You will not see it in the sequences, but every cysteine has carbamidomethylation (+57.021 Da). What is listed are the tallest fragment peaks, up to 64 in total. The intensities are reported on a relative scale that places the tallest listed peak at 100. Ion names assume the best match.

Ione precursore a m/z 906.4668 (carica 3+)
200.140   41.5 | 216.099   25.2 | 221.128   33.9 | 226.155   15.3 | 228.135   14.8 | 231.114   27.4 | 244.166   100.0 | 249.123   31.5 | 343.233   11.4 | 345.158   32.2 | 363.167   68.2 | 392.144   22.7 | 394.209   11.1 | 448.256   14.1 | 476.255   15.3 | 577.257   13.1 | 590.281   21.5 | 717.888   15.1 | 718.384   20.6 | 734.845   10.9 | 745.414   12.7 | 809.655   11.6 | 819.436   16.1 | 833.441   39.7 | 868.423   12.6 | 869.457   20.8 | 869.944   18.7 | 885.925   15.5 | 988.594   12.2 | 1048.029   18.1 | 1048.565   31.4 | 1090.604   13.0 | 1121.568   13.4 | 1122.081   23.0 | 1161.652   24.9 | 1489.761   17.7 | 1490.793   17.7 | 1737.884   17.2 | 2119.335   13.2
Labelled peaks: 244.166 -> y2, 343.233 -> y3, 833.441 -> y7, 1048.565 -> y9, 1161.652 -> y10, 1737.884 -> y15, 869.457 -> y15²⁺, 1048.029 -> y18²⁺, 1121.568 -> y19²⁺, 249.123 -> b2, 363.167 -> b3, 476.255 -> b4, 226.155 -> y2-H2O, 718.384 -> y6-H2O, 231.114 -> b2-H2O, 345.158 -> b3-H2O, 221.128 -> a2, 448.256 -> a4, 200.140 -> NI-CO internal, 216.099 -> TN internal, 228.135 -> NI internal, 392.144 -> FDE internal, 590.281 -> PTYEV internal
Rank 1: FTNIFDEITFDNVLSKPTYEVPK (0.99)
Chemical formula: C127H189N27O39 | Calculated monoisotopic mass: 2716.3636 Da | Error: +5.5 ppm | Share of listed intensity explained: 74% | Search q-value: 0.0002 | Order taken from the database: F1-T2, D6-I8, T9-V13, S15-K16, P17-E20, P22-K23

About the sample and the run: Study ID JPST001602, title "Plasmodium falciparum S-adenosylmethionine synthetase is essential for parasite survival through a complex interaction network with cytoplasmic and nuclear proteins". Conditions of this sample: organism: Plasmodium falciparum; strain: NF54; extract: streptavidin pull-down of biotinylated proteins; method: nanoLC-MS/MS Orbitrap Exploris 480 DDA positive mode. The digest was prepared with trypsin. Ions fragmented via HCD.